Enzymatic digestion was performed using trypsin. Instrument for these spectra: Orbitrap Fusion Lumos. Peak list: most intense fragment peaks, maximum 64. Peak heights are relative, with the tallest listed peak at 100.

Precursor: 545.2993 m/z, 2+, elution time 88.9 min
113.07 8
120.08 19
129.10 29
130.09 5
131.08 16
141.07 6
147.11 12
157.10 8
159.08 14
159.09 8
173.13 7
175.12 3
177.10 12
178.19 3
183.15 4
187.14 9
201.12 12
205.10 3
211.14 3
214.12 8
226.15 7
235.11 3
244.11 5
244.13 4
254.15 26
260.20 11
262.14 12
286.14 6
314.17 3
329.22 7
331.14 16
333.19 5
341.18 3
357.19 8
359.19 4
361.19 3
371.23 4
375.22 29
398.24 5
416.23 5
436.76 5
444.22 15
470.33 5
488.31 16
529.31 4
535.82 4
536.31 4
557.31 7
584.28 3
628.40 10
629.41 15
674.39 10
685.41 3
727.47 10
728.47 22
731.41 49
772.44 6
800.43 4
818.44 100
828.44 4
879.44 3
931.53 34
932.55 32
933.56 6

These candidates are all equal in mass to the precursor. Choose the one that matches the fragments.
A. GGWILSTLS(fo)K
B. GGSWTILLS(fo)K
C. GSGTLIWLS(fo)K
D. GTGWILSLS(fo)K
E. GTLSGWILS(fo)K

Answer E: GTLSGWILS(fo)K.

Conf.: very likely
Fragment annotation: 818.44 is y7; 731.41 is y6; 931.53 is y8; 375.22 is y3; 129.10 is y1-H2O; 254.15 is b3-H2O; 131.08 is a2; 488.31 is y4; 331.14 is internal SGW; 444.22 is internal LSGW; 159.08 is b2; 201.12 is internal LS; 147.11 is y1; 262.14 is y2; 674.39 is y5; 357.19 is internal GWI; 159.09 is imm. W; 173.13 is internal LS-CO; 141.07 is b2-H2O; 244.11 is internal GW; 130.09 is y1-NH3; 800.43 is y7-H2O; 244.13 is y2-H2O; 359.19 is b4; 584.28 is b6-H2O; 341.18 is b4-H2O